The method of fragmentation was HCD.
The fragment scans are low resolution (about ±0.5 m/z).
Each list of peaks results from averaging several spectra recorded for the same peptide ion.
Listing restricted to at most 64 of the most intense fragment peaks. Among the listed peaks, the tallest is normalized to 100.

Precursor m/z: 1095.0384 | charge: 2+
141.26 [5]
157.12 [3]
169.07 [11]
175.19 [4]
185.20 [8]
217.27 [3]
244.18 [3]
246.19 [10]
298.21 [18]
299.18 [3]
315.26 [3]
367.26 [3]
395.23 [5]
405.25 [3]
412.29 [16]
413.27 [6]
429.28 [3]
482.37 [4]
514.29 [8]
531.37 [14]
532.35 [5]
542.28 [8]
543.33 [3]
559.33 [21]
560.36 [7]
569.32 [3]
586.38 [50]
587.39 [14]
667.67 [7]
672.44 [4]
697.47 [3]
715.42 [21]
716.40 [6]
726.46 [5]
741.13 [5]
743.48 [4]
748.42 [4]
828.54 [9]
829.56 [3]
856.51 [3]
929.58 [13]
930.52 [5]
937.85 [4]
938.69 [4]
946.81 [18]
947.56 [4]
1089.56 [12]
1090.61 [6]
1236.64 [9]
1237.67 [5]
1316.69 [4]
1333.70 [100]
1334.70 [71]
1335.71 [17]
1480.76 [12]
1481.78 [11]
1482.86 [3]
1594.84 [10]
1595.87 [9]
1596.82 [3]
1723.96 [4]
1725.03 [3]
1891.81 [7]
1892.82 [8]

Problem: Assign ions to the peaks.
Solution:
* 175.19 = y1
* 246.19 = y2
* 586.38 = y5
* 715.42 = y6
* 828.54 = y7
* 929.58 = y8
* 1089.56 = y9
* 1236.64 = y10
* 1333.70 = y11
* 667.67 = y11²⁺
* 1480.76 = y12
* 741.13 = y12²⁺
* 1594.84 = y13
* 1723.96 = y14
* 1891.81 = y16
* 946.81 = y16²⁺
* 185.20 = b2
* 298.21 = b3
* 395.23 = b4
* 856.51 = b8
* 569.32 = y5-NH3
* 697.47 = y6-H2O
* 1316.69 = y11-NH3
* 367.26 = a4
* 587.39 = y5 isotope
* 716.40 = y6 isotope
* 829.56 = y7 isotope
* 930.52 = y8 isotope
* 1090.61 = y9 isotope
* 1237.67 = y10 isotope
* 1334.70 = y11 isotope
* 1481.78 = y12 isotope
* 1595.87 = y13 isotope
* 1725.03 = y14 isotope
* 1892.82 = y16 isotope

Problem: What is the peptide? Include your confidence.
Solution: LAIPAENFPFC[+57.0215]TIEPNEAR [secure]

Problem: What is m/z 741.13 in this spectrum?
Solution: That's y12²⁺ at m/z 741.13, in other words the last 12 residues (FPFCTIEPNEAR), charge 2+.

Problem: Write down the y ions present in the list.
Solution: y1, y2, y5, y6, y7, y8, y9, y10, y11, y12, y13, y14 and y16.

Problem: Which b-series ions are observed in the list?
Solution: b2, b3, b4 and b8.

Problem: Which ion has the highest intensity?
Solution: The ion y11 accounts for m/z 1333.70: the last 11 residues (PFCTIEPNEAR), charge 1+.